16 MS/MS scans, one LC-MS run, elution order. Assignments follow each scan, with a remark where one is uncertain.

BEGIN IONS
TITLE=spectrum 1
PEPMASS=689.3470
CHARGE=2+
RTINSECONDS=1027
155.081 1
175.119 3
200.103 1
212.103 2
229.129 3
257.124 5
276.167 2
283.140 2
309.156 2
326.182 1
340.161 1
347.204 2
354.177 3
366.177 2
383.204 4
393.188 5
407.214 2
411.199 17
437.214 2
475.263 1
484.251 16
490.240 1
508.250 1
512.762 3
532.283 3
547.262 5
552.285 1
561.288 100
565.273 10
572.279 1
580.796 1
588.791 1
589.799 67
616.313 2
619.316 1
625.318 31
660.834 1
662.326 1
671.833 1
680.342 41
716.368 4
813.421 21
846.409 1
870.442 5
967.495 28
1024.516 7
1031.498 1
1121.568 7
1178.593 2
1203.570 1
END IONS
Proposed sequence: GAAGPGPGPPSGGAATR
How sure: 99%
Cleavages seen: 15 of 16
Peak assignments: y1 (175.119), y2 (276.167), y3 (347.204), y5 (475.263), y6 (532.283), y7 (619.316), y8 (716.368), y9 (813.421), y9^2 (407.214), y10 (870.442), y11 (967.495), y11^2 (484.251), y12 (1024.516), y12^2 (512.762), y13 (1121.568), y13^2 (561.288), y14 (1178.593), y14^2 (589.799), y15^2 (625.318), y16^2 (660.834), b3 (200.103), b4 (257.124), b5 (354.177), b6 (411.199), b7 (508.250), b8 (565.273), b9 (662.326), b11 (846.409), b14 (1031.498), b16 (1203.570), y13-18^2 (552.285), y14-18^2 (580.796), y15-18^2 (616.313), b6-18 (393.188), b7-18 (490.240), b8-18 (547.262), a4 (229.129), a5 (326.182), a6 (383.204), p-18^2 (680.342), int(GP) (155.081), int(GPG) (212.103), int(AGPG) (283.140), int(GPGP) (309.156)

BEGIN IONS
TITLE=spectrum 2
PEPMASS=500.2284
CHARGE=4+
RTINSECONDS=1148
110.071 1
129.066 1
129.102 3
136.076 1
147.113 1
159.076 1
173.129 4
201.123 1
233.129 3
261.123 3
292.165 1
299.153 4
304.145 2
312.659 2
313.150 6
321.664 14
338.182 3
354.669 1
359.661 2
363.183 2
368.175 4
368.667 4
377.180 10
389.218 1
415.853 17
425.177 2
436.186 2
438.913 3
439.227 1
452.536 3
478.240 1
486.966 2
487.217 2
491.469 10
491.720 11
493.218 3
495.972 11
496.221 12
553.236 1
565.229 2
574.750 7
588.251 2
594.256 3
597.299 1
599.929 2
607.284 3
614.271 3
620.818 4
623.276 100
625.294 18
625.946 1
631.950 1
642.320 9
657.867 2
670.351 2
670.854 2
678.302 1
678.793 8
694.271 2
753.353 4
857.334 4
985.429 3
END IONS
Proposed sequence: SIHTGEQPYKYEEC[Carbamidomethyl]EK
How sure: 99%
Cleavages seen: 12 of 15
Peak assignments: y1 (147.113), y3 (436.186), y4 (565.229), y5 (694.271), y6 (857.334), y7 (985.429), y7^2 (493.218), y8^2 (574.750), y9^2 (623.276), y9^3 (415.853), y14^3 (599.929), b2 (201.123), b3 (338.182), b4 (439.227), b6 (625.294), b6^2 (313.150), b7 (753.353), b7^2 (377.180), y1-18 (129.102), y9-18^2 (614.271), y10-18^2 (678.302), y10-17^2 (678.793), b5-18 (478.240), b6-18 (607.284), b6-18^2 (304.145), b7-18^2 (368.175), b7-17^2 (368.667), a2 (173.129), a6 (597.299), p-17^4 (495.972), int(TG) (159.076), int(PY-28) (233.129), int(PY) (261.123), int(YK) (292.165), int(PYK) (389.218), int(HTGE) (425.177), immonium H (110.071), immonium Y (136.076), p-17^4 isotope (496.221)

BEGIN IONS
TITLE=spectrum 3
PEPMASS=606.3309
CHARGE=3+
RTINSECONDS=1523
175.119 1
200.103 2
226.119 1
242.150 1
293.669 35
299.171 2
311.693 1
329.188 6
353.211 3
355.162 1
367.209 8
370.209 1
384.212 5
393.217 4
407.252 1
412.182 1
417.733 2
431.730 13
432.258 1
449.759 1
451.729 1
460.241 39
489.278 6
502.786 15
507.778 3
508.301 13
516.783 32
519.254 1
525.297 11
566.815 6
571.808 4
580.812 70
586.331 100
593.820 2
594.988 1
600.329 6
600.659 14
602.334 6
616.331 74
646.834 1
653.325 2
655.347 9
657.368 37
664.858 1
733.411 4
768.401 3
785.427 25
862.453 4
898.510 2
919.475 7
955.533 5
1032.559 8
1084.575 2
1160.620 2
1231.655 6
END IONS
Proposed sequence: HRLTPQEGLQAPGGSLR
How sure: 99%
Cleavages seen: 11 of 16
Peak assignments: y1 (175.119), y4 (432.258), y5 (489.278), y6 (586.331), y6^2 (293.669), y7 (657.368), y7^2 (329.188), y8 (785.427), y8^2 (393.217), y9 (898.510), y9^2 (449.759), y10 (955.533), y11 (1084.575), y13^2 (655.347), b3 (407.252), b4 (508.301), b6 (733.411), b6^2 (367.209), b7 (862.453), b7^2 (431.730), b8 (919.475), b8^2 (460.241), b9 (1032.559), b9^2 (516.783), b10 (1160.620), b10^2 (580.812), b11 (1231.655), b11^2 (616.331), b12^2 (664.858), y8-17 (768.401), y8-18^2 (384.212), y13-17^2 (646.834), b8-17^2 (451.729), b9-18^2 (507.778), b10-18^2 (571.808), p-18^3 (600.329), p-17^3 (600.659), int(QA) (200.103), int(PQ) (226.119), int(LQ) (242.150), int(GLQ) (299.171), int(PQE) (355.162), int(GLQA) (370.209), int(PQEG) (412.182), int(PQEGLQ) (653.325)

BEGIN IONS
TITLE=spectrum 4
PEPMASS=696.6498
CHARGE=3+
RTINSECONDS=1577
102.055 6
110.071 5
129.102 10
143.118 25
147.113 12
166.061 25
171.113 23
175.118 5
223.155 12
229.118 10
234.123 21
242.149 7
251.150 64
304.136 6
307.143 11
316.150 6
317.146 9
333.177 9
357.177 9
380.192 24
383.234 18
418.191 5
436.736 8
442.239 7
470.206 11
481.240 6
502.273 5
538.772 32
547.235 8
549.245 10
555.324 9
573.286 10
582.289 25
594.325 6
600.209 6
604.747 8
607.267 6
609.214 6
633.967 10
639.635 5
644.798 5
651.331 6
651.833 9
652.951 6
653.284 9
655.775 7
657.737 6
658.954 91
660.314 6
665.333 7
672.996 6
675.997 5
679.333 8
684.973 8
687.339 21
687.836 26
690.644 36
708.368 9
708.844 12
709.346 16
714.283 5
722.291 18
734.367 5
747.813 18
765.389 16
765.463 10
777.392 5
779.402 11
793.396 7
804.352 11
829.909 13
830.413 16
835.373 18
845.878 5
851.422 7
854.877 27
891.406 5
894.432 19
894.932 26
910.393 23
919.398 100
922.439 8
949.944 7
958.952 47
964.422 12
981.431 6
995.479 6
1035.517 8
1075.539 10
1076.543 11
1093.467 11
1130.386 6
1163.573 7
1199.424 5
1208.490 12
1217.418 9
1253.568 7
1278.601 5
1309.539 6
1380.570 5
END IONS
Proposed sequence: IHETINATDEEIDHYC[Carbamidomethyl]K
How sure: 99%
Cleavages seen: 16 of 16
Peak assignments: y1 (147.113), y2 (307.143), y3 (470.206), y4 (607.267), y4^2 (304.136), y5 (722.291), y6 (835.373), y6^2 (418.191), y7 (964.422), y8 (1093.467), y8^2 (547.235), y9 (1208.490), y9^2 (604.747), y10 (1309.539), y11 (1380.570), y12^2 (747.813), y13^2 (804.352), y14^2 (854.877), y15^2 (919.398), y16^3 (658.954), b2 (251.150), b3 (380.192), b4 (481.240), b5 (594.325), b6 (708.368), b7 (779.402), b9 (995.479), b11 (1253.568), b15^2 (891.406), y1-18 (129.102), y14-18^2 (845.878), y15-18^2 (910.393), a2 (223.155), p-18^3 (690.644), immonium E (102.055), immonium H (110.071)

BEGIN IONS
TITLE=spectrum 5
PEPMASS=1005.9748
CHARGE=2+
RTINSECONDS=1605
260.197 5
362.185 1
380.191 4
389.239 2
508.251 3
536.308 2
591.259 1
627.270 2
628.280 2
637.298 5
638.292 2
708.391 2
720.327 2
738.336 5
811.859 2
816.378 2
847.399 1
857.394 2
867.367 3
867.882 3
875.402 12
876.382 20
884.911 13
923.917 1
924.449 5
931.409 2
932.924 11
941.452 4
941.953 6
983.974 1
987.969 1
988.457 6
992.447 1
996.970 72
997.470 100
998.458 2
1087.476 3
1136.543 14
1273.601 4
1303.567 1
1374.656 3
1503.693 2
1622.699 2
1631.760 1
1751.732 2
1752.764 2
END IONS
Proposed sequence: EIHQETHPDSETAFEIK
How sure: 99%
Cleavages seen: 13 of 16
Peak assignments: y2 (260.197), y3 (389.239), y4 (536.308), y6 (708.391), y8 (924.449), y10 (1136.543), y11 (1273.601), y12 (1374.656), y13 (1503.693), y14 (1631.760), y14^2 (816.378), y15^2 (884.911), y16^2 (941.452), b3 (380.191), b4 (508.251), b5 (637.298), b6 (738.336), b7 (875.402), b9 (1087.476), b11 (1303.567), b14 (1622.699), b14^2 (811.859), b15 (1751.732), b15^2 (876.382), b16^2 (932.924), b3-18 (362.185), b6-18 (720.327), b7-18 (857.394), b15-18^2 (867.367), b15-17^2 (867.882), b16-18^2 (923.917), p-18^2 (996.970), p-17^2 (997.470), y16^2 isotope (941.953)

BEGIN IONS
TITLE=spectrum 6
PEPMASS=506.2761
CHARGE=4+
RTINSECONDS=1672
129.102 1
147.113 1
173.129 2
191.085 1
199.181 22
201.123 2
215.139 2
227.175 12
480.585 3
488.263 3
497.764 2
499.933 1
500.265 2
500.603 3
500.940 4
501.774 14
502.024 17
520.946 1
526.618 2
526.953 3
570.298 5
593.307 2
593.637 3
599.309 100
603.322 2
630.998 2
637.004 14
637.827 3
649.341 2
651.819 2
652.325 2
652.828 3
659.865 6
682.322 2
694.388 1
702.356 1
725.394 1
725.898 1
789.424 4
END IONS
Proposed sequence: LLSMQQARETAVQQYKK
How sure: 90%
Cleavages seen: 7 of 16
Peak assignments: y1 (147.113), y5 (694.388), y12^2 (725.394), y13^2 (789.424), y13^3 (526.618), y14^3 (570.298), y15^3 (599.309), y16^3 (637.004), b2 (227.175), y1-18 (129.102), a2 (199.181), p-18^4 (501.774), p-17^4 (502.024), int(LS-28) (173.129), int(LS) (201.123), y13^3 isotope (526.953), y12^2 isotope (725.898)

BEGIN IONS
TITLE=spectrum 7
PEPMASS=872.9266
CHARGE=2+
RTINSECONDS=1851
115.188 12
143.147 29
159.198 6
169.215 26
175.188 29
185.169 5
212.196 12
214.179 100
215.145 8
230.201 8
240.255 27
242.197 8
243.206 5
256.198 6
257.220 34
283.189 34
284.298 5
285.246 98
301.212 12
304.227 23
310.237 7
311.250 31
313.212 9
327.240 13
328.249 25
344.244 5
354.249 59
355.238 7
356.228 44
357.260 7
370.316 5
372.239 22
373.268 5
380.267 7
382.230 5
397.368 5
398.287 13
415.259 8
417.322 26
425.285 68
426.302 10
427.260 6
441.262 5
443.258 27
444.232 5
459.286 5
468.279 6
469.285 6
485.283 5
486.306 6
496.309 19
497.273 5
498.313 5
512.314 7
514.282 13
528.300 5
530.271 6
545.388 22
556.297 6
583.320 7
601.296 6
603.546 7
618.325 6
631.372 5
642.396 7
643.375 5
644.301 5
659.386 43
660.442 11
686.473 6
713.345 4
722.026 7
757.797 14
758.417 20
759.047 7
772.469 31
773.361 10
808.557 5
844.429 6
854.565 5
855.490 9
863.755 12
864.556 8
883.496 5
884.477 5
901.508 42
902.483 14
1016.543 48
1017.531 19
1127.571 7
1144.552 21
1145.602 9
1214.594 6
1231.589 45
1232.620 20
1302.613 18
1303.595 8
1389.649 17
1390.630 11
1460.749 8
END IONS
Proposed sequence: AAAAASASQDELNQLER
How sure: 90%
Cleavages seen: 4 of 16
Peak assignments: y9 (1144.552), y10 (1231.589), y11 (1302.613), y12 (1389.649), b8 (601.296)

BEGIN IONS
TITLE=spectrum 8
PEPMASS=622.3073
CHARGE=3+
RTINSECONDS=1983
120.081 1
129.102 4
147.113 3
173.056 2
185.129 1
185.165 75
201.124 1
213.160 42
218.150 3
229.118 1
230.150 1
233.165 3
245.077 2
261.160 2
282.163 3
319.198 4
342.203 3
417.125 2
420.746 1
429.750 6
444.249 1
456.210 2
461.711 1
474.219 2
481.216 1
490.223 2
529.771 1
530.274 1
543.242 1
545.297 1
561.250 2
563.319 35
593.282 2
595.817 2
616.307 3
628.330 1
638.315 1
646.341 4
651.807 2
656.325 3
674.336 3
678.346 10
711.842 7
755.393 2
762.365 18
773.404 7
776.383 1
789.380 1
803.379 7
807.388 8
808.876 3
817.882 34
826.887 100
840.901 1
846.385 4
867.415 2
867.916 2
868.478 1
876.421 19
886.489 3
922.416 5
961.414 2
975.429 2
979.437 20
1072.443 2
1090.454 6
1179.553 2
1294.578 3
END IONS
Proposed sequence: LVETKDSIGDEDPFTAK
How sure: 90%
Cleavages seen: 15 of 16
Peak assignments: y1 (147.113), y2 (218.150), y3 (319.198), y5 (563.319), y5^2 (282.163), y6 (678.346), y7 (807.388), y8 (922.416), y8^2 (461.711), y9 (979.437), y9^2 (490.223), y11 (1179.553), y12 (1294.578), y13^2 (711.842), y14^2 (762.365), y15^2 (826.887), y16^2 (876.421), b2 (213.160), b3 (342.203), b7 (773.404), b8 (886.489), b10^2 (529.771), b12^2 (651.807), y1-18 (129.102), y2-17 (201.124), y7-18 (789.380), y9-18^2 (481.216), y15-18^2 (817.882), y16-18^2 (867.415), y16-17^2 (867.916), b7-18 (755.393), b8-18 (868.478), a2 (185.165), p-18^3 (616.307), int(GD) (173.056), int(VE) (229.118), int(TK) (230.150), int(DE) (245.077), int(GDED) (417.125), int(KDSI) (444.249), int(ETKD) (474.219), immonium F (120.081), b10^2 isotope (530.274)

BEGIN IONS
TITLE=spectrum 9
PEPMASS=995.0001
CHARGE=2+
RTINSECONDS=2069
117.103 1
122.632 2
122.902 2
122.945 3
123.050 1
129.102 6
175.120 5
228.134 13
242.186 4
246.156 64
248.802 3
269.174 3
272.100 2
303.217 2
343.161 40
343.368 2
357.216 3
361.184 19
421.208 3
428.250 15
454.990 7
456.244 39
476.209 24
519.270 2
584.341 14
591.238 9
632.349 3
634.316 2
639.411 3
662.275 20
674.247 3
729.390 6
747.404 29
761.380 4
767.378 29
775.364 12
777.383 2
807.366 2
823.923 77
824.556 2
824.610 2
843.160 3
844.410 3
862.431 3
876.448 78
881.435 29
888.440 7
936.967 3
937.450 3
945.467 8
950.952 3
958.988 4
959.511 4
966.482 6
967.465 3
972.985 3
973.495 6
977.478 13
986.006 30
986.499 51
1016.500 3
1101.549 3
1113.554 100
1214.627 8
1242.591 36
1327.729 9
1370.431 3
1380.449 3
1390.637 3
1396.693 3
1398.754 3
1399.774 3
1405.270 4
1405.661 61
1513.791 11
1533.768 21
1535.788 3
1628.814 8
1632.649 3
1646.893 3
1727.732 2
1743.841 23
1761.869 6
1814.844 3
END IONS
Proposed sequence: VQDIKYEPQLLADDDAR
How sure: 99%
Cleavages seen: 16 of 16
Peak assignments: y1 (175.120), y2 (246.156), y3 (361.184), y4 (476.209), y5 (591.238), y6 (662.275), y7 (775.364), y8 (888.440), y9 (1016.500), y10 (1113.554), y11 (1242.591), y12 (1405.661), y13 (1533.768), y13^2 (767.378), y14^2 (823.923), y15 (1761.869), y15^2 (881.435), y16^2 (945.467), b2 (228.134), b3 (343.161), b4 (456.244), b5 (584.341), b6 (747.404), b7 (876.448), b8 (973.495), b9 (1101.549), b11 (1327.729), b12 (1398.754), b13 (1513.791), b14 (1628.814), b15 (1743.841), b6-18 (729.390), a4 (428.250), p-18^2 (986.006), int(IK) (242.186), int(DIK) (357.216), int(KYE) (421.208), p-18^2 isotope (986.499)

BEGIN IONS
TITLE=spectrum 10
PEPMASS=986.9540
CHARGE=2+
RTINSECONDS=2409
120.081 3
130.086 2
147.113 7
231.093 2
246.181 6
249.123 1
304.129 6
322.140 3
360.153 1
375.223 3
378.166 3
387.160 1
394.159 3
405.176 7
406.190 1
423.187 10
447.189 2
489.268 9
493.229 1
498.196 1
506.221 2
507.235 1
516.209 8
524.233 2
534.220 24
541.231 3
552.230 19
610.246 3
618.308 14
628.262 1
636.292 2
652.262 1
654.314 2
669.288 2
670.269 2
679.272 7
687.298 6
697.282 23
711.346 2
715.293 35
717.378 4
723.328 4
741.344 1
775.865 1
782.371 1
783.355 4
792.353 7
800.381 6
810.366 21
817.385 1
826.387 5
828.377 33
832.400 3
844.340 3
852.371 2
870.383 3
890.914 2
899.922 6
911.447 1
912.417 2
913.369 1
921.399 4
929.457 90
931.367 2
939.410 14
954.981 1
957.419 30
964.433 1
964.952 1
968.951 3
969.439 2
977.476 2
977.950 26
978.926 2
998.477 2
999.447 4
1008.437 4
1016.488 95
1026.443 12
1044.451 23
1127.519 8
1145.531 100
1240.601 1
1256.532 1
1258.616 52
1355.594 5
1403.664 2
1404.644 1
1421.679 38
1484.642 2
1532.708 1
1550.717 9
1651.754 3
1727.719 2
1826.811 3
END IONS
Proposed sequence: SSFTEYIESPDVENEVK
How sure: 99%
Cleavages seen: 15 of 16
Peak assignments: y1 (147.113), y2 (246.181), y3 (375.223), y4 (489.268), y5 (618.308), y6 (717.378), y7 (832.400), y8 (929.457), y9 (1016.488), y10 (1145.531), y11 (1258.616), y12 (1421.679), y12^2 (711.346), y13 (1550.717), y13^2 (775.865), y14 (1651.754), y14^2 (826.387), y15^2 (899.922), b3 (322.140), b4 (423.187), b5 (552.230), b6 (715.293), b7 (828.377), b8 (957.419), b9 (1044.451), b11 (1256.532), b12 (1355.594), b13 (1484.642), b15 (1727.719), b16 (1826.811), y1-17 (130.086), y8-18 (911.447), y9-18 (998.477), y10-18 (1127.519), y11-18 (1240.601), y12-18 (1403.664), y12-17 (1404.644), y13-18 (1532.708), y14-18^2 (817.385), y15-18^2 (890.914), b3-18 (304.129), b4-18 (405.176), b5-18 (534.220), b6-18 (697.282), b7-18 (810.366), b8-18 (939.410), b9-18 (1026.443), a5 (524.233), a6 (687.298), a7 (800.381), p-18^2 (977.950), int(FT) (249.123), int(FTE-18) (360.153), int(FTE) (378.166), int(TEY) (394.159), int(YIES) (493.229), int(FTEY) (541.231), immonium F (120.081)

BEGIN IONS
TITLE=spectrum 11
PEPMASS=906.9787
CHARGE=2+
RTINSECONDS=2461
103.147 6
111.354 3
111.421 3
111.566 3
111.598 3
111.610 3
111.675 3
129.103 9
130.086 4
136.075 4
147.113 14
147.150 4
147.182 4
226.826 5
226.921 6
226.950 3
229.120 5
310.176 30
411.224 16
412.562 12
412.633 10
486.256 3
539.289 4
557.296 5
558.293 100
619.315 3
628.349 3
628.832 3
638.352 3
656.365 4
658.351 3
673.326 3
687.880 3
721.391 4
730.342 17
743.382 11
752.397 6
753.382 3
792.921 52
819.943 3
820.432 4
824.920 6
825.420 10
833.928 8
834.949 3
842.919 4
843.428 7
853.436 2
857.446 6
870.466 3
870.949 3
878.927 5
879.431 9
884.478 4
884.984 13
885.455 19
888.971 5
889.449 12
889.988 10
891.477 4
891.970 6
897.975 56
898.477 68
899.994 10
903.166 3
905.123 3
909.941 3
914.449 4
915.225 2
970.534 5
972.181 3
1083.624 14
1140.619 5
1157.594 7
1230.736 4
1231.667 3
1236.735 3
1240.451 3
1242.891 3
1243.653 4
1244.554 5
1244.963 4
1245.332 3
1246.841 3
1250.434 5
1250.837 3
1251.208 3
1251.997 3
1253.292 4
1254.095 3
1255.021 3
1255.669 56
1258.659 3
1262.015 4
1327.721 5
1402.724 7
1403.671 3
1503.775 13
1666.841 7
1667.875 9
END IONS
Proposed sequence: VEGSLAVSRALGDFTYK
How sure: 99%
Cleavages seen: 14 of 16
Peak assignments: y1 (147.113), y2 (310.176), y3 (411.224), y4 (558.293), y5 (673.326), y6 (730.342), y7 (843.428), y8 (914.449), y10 (1157.594), y11^2 (628.832), y12 (1327.721), y15^2 (792.921), y16^2 (857.446), b2 (229.120), b5 (486.256), b6 (557.296), b7 (656.365), b8 (743.382), b10 (970.534), b11 (1083.624), b12 (1140.619), b13 (1255.669), b14 (1402.724), b15 (1503.775), b15^2 (752.397), b16 (1666.841), b16^2 (833.928), y1-18 (129.103), y1-17 (130.086), y7-18 (825.420), b6-18 (539.289), b7-18 (638.352), b16-18^2 (824.920), p-18^2 (897.975), p-17^2 (898.477), immonium Y (136.075)

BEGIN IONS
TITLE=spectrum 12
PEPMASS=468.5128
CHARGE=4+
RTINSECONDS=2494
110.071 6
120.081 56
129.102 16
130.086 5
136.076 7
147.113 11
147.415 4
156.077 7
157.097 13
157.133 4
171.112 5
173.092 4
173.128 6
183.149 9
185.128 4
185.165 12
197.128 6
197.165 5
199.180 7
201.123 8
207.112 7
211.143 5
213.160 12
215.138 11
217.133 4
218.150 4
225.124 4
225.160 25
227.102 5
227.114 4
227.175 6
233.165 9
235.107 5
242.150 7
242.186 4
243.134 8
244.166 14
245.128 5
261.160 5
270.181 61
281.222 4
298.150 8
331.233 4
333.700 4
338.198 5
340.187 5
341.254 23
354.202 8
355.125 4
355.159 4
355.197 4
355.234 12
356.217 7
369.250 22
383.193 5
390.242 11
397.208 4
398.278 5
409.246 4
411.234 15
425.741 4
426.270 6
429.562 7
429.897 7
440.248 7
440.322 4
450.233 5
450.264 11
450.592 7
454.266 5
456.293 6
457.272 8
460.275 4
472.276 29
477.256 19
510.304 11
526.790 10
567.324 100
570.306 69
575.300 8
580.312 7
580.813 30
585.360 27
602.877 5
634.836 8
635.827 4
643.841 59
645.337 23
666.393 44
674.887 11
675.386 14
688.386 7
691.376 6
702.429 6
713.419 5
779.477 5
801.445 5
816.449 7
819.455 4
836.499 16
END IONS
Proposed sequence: KLTELFSVHQIDELAK
How sure: 99%
Cleavages seen: 13 of 15
Peak assignments: y1 (147.113), y2 (218.150), y3 (331.233), y4 (460.275), y5 (575.300), y6 (688.386), y7 (816.449), y8^2 (477.256), y9^2 (526.790), y10^2 (570.306), y11^2 (643.841), y11^3 (429.562), b2 (242.186), b4 (472.276), b5 (585.360), b7 (819.455), y1-18 (129.102), y1-17 (130.086), y2-17 (201.123), y11-18^2 (634.836), y12-18^2 (691.376), b2-17 (225.160), b4-18 (454.266), b7-18 (801.445), immonium H (110.071), immonium F (120.081), y11^3 isotope (429.897)

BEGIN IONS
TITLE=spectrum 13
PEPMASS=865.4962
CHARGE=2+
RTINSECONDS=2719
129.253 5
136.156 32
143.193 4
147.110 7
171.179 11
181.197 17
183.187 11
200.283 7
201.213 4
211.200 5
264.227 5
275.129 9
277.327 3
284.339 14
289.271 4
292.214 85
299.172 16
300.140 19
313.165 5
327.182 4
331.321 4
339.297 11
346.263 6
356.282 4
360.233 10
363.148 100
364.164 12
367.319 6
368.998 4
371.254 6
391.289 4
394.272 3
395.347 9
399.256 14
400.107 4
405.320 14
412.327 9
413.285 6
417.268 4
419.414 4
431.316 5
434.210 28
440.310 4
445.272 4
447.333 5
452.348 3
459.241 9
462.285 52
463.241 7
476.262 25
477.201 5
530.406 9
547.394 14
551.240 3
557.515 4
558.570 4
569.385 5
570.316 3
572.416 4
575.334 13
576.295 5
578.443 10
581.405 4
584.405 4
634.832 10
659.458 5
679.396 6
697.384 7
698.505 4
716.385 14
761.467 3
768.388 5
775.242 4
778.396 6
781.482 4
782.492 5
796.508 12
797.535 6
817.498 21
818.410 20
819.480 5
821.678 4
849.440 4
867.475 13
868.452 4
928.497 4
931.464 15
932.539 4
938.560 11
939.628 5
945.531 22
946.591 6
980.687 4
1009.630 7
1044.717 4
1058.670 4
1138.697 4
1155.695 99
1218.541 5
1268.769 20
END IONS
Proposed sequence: YQAVLPIQTGSLVAAAK
How sure: 60%
Peak assignments: y10 (945.531), y12 (1155.695), y13 (1268.769), y10-17 (928.497)

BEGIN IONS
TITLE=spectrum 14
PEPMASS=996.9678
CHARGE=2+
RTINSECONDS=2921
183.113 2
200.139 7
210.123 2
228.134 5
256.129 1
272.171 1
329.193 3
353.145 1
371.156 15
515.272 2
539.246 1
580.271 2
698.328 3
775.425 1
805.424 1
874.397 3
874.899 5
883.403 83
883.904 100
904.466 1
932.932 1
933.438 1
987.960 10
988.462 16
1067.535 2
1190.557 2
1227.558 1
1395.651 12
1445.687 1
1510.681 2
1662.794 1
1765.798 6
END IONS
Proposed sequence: QVPGTDPAC[Carbamidomethyl]YEFLWGPR
How sure: 99%
Cleavages seen: 11 of 16
Peak assignments: y2 (272.171), y3 (329.193), y4 (515.272), y6 (775.425), y7 (904.466), y8 (1067.535), y9 (1227.558), y11 (1395.651), y11^2 (698.328), y12 (1510.681), y15 (1765.798), y15^2 (883.403), y16^2 (932.932), b2 (228.134), y15-18^2 (874.397), b2-18 (210.123), b6-18 (580.271), a2 (200.139), p-18^2 (987.960), p-17^2 (988.462), int(PGT) (256.129), int(PGTD) (371.156), int(PGTDPA) (539.246), y15-18^2 isotope (874.899), y15^2 isotope (883.904), y16^2 isotope (933.438)

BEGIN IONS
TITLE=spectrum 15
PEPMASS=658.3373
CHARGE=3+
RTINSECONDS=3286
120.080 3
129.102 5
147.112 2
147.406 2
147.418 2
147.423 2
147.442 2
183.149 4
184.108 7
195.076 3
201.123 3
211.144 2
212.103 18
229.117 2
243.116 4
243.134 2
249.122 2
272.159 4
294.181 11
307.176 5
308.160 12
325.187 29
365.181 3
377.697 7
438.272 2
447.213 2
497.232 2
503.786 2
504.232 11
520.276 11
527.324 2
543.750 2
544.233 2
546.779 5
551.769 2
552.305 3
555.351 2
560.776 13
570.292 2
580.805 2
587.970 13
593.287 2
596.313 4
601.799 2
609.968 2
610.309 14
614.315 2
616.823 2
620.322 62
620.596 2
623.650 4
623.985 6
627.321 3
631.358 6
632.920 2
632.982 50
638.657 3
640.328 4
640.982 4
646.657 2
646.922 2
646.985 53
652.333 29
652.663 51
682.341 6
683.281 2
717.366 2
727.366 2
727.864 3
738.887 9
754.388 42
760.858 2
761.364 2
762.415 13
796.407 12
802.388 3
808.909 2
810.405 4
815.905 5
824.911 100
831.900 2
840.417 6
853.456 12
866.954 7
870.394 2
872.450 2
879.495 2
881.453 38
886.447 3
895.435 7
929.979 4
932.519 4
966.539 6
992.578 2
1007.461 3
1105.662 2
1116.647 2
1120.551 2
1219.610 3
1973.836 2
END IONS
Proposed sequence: NPLGDLMEHLVPHPEFK
How sure: 99%
Cleavages seen: 14 of 16
Peak assignments: y1 (147.112), y2 (294.181), y4 (520.276), y6 (754.388), y6^2 (377.697), y7 (853.456), y8 (966.539), y9^2 (552.305), y10^2 (616.823), y11^2 (682.341), y12^2 (738.887), y13^2 (796.407), y14^2 (824.911), y15^2 (881.453), y15^3 (587.970), y16^2 (929.979), y16^3 (620.322), b2 (212.103), b3 (325.187), b5 (497.232), b8 (870.394), b9 (1007.461), b9^2 (504.232), b10 (1120.551), b10^2 (560.776), b11 (1219.610), b13^2 (727.366), b15^2 (840.417), y1-18 (129.102), y14-18^2 (815.905), y15-18^2 (872.450), b2-17 (195.076), b3-18 (307.176), b3-17 (308.160), b4-17 (365.181), b6-17 (593.287), b10-18^2 (551.769), b11-17^2 (601.799), b15-17^2 (831.900), a2 (184.108), p-18^3 (652.333), p-17^3 (652.663), int(PL-28) (183.149), int(DL-28) (201.123), int(PL) (211.144), int(DL) (229.117), int(PLGDLM) (627.321), immonium F (120.080), b13^2 isotope (727.864)

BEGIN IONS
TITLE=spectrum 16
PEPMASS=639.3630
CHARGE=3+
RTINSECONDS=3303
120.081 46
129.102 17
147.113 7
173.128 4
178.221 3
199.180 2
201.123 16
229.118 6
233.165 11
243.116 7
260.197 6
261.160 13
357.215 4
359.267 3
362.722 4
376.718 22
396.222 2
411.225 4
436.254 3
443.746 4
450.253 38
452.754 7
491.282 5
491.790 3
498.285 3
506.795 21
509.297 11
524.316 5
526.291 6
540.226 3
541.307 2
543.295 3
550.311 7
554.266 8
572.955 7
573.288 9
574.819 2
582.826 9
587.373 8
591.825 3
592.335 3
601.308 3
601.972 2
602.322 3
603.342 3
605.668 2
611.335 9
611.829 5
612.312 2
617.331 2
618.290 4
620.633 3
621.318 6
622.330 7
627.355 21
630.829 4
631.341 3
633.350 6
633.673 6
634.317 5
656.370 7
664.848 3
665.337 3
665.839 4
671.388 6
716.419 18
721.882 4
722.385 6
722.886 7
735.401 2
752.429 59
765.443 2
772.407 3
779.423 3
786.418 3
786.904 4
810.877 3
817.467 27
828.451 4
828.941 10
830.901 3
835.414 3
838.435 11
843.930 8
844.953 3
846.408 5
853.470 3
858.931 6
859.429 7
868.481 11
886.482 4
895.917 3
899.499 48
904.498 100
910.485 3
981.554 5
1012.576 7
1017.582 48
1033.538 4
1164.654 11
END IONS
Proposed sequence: DLKPANIFISTEDLVLK
How sure: 99%
Cleavages seen: 11 of 16
Peak assignments: y1 (147.113), y2 (260.197), y3 (359.267), y5 (587.373), y6 (716.419), y7 (817.467), y8 (904.498), y8^2 (452.754), y9 (1017.582), y9^2 (509.297), y10 (1164.654), y10^2 (582.826), b2 (229.118), b3 (357.215), b7 (752.429), b7^2 (376.718), b8 (899.499), b8^2 (450.253), b9 (1012.576), b9^2 (506.795), b10^2 (550.311), b15^2 (828.941), y1-18 (129.102), y8-18 (886.482), y8-18^2 (443.746), b4-18 (436.254), b7-17 (735.401), b9-17^2 (498.285), b10-18^2 (541.307), b11-18^2 (591.825), a2 (201.123), int(IF-28) (233.165), int(IF) (261.160), int(PANI) (396.222), int(PANIF) (543.295), immonium F (120.081)

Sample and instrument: Experimental condition: run type: standard. Peptide fragmentation: HCD. Sample: chemically synthesised peptides.